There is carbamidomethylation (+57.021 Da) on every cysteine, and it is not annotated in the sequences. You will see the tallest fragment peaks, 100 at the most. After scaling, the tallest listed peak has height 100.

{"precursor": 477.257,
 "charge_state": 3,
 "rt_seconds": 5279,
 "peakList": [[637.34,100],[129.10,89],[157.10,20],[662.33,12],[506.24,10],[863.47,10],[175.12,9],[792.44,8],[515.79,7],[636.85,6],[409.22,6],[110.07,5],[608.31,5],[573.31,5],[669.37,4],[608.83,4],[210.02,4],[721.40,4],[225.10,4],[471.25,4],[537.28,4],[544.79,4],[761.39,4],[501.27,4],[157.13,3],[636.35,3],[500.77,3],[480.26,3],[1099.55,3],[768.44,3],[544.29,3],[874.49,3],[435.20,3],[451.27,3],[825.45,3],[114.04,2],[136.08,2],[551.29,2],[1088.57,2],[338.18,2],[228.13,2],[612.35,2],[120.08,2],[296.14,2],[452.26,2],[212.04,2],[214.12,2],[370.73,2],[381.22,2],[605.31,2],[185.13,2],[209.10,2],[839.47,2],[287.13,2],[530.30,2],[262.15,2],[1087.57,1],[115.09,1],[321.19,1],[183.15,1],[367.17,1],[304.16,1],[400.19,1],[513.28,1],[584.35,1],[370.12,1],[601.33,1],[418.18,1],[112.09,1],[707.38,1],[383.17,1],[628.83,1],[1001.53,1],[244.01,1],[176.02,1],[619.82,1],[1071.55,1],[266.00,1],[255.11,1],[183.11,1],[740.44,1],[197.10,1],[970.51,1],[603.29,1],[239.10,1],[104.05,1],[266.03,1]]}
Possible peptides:
1. GVGADRLVGVAMER	almost certain, 99%
Modifications: none; Calculated monoisotopic mass: 1428.7507 Da; Share of listed intensity explained: 66%; Bond coverage: 12 of 13; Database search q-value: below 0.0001; Species: Pseudomonas aeruginosa; Precursor neutral mass: 1428.749 Da; Order taken from the database: G1-V2
Peak assignments:
| m/z | ion |
|---|---|
| 175.12 | y1 +R |
| 304.16 | y2 +E |
| 435.20 | y3 +M |
| 506.24 | y4 +A |
| 605.31 | y5 +V |
| 662.33 | y6 +G |
| 761.39 | y7 +V |
| 874.49 | y8 +L |
| 515.79 | y9++ +R |
| 573.31 | y10++ +D |
| 608.83 | y11++ +A |
| 637.34 | y12++ +G |
| 157.10 | b2 +GV |
| 214.12 | b3 +G |
| 669.37 | b7 |
| 768.44 | b8 +V |
| 825.45 | b9 +G |
| 287.13 | y2-NH3 |
| 418.18 | y3-NH3 |
| 628.83 | y12-NH3++ |
| 619.82 | b13-NH3++ |
| 129.10 | a2 |
| 740.44 | a8 |
| 471.25 | precursor-H2O+++ |
| 400.19 | internal GADR |
| 104.05 | M immonium |
| 112.09 | R-NH3 immonium |
Probable co-eluting peptide: GVAISHAALAQFSR [z=3] - b3 228.13, y2 262.15, y3 409.22, y4 537.28, y5 608.31, b7 636.35, b8 707.38, y6 721.40, y7 792.44, y8 863.47, y10 1087.57

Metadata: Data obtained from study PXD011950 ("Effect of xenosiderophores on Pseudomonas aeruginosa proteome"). Sample organism: Pseudomonas aeruginosa PAO1. Sample details: strain: PAO1; material: cell lysate; medium: iron-starvation medium. The peptides result from digestion with trypsin. The experiment used Q Exactive as its mass spectrometer.